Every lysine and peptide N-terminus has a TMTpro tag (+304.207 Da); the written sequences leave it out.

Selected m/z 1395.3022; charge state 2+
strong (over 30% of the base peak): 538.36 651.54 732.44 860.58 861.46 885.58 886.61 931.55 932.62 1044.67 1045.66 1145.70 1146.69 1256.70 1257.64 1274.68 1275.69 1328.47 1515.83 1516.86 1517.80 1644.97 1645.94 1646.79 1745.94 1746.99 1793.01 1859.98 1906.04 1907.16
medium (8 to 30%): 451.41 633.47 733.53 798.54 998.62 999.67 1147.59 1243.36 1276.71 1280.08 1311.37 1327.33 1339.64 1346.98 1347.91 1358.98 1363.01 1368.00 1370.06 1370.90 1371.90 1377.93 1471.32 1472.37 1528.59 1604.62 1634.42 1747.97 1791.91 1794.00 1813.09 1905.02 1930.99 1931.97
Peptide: LQSVQALTEIQEFISFISK
Probability: 99%
Calculated monoisotopic mass: 2788.5872 Da
Explained intensity: 41%
Protein: DNA-dependent protein kinase catalytic subunit (PRKDC, P78527)
Residues: 3129-3147
Ion assignments: y1 at 451.41, y2 at 538.36, b3 or y3-H2O at 633.47, y3 at 651.54, b4 at 732.44, b4 isotope at 733.53, y4 at 798.54, b5 at 860.58, y5 at 885.58, y5 isotope at 886.61, b6 at 931.55, y6 at 998.62, b7 at 1044.67, b7 isotope at 1045.66, y7 or b8 at 1145.70, b9-H2O or y8-H2O at 1256.70, y8 or b9 at 1274.68, y10 at 1515.83, y11 at 1644.97, y12 at 1745.94, b13 at 1791.91, b14 at 1905.02

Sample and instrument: The sample derives from Homo sapiens. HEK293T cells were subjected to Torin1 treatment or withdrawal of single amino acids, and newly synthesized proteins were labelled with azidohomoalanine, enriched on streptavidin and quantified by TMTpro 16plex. The sample: strain: HEK293T; material: cultured cells; extract: AHA-labelled newly synthesized proteins, streptavidin enrichment. Peptides were generated by digestion with trypsin. Setup: Orbitrap Fusion Lumos, CID. Fragment tolerance: 0.5 m/z.